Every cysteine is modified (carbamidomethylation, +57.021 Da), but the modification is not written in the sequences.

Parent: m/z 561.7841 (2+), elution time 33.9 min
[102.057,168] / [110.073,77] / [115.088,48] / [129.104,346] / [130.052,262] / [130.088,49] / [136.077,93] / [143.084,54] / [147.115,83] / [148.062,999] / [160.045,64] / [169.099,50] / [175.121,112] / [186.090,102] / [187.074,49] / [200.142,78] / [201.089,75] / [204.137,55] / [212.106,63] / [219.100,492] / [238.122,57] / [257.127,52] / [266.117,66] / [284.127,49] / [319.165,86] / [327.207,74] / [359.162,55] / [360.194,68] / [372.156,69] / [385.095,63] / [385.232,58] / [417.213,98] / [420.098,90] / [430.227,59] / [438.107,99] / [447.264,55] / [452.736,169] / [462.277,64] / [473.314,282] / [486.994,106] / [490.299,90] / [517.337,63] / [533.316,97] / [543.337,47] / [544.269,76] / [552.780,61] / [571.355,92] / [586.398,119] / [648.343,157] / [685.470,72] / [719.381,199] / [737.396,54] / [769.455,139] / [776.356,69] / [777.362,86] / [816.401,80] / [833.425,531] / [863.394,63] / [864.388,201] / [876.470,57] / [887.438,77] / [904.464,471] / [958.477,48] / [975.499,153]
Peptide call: KYGLADANAAE - 99%
Mods: none
Molecular formula: C48H75N13O18
Bonds covered: 7 of 10
Source protein: Large ribosomal subunit protein bL31B (rpmE2, A0A2R7ZVL2)
Position in protein: 77-87
Fragment annotation:
[102.057,168] imm E / [110.073,77] none / [115.088,48] int AA-CO / [129.104,346] none / [130.052,262] y1-H2O / [130.088,49] none / [136.077,93] imm Y / [143.084,54] int AA / [147.115,83] none / [148.062,999] y1 / [160.045,64] none / [169.099,50] none / [175.121,112] none / [186.090,102] int AN / [187.074,49] int AD / [200.142,78] none / [201.089,75] y2-H2O / [204.137,55] none / [212.106,63] none / [219.100,492] y2 / [238.122,57] none / [257.127,52] int ANA / [266.117,66] none / [284.127,49] none / [319.165,86] none / [327.207,74] none / [359.162,55] none / [360.194,68] b7 2+ / [372.156,69] int ADAN / [385.095,63] none / [385.232,58] none / [417.213,98] b8 2+ / [420.098,90] none / [430.227,59] none / [438.107,99] none / [447.264,55] none / [452.736,169] b9 2+ / [462.277,64] b4 / [473.314,282] none / [486.994,106] none / [490.299,90] none / [517.337,63] none / [533.316,97] b5 / [543.337,47] none / [544.269,76] none / [552.780,61] p-H2O 2+ / [571.355,92] none / [586.398,119] none / [648.343,157] b6 / [685.470,72] none / [719.381,199] b7 / [737.396,54] none / [769.455,139] none / [776.356,69] none / [777.362,86] none / [816.401,80] b8-NH3 / [833.425,531] b8 / [863.394,63] none / [864.388,201] none / [876.470,57] a9 / [887.438,77] b9-NH3 / [904.464,471] b9 / [958.477,48] b10-NH3 / [975.499,153] b10

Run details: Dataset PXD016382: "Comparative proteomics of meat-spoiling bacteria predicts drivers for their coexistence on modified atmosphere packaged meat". The sample: material: bacterial cells; medium: meat simulation medium; time: exponential growth phase. The protease here was trypsin. Recorded with HCD fragmentation (instrument: Q Exactive HF-X).